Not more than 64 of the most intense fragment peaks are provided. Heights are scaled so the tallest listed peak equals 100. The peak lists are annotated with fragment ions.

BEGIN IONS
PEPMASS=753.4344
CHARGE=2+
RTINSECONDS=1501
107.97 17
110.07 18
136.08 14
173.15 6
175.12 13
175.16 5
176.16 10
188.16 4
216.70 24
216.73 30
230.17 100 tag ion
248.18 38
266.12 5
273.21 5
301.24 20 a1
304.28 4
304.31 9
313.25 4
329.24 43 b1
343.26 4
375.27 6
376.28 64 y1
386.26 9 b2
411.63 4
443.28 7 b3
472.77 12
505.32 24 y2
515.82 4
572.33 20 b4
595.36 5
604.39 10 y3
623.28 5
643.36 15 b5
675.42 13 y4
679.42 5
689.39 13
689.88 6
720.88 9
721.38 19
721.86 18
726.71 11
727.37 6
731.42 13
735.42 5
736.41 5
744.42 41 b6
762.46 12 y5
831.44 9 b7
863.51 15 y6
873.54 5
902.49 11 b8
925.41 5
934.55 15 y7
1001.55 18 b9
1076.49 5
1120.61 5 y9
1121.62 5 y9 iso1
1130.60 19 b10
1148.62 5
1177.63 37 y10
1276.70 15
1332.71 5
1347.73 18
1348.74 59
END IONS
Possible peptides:
#1 (tmt)-VGGEATSAVEK(tmt), probability 0.99
Modified residues: a TMT 6/10/11-plex tag on the N-terminus and a TMT 6/10/11-plex tag on K11 | Calculated monoisotopic mass: 1504.8503 Da | Matched intensity: 52% | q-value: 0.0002

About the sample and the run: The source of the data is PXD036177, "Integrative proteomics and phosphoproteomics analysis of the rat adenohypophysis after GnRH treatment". Material from Rattus norvegicus was analysed. Recorded for this sample: material: adenohypophysis; multiplexed conditions: negative control and GnRH (gonadorelin) treated. The sample was digested using trypsin. The peptide ions were fragmented by HCD; the mass spectrometer was Q Exactive HF.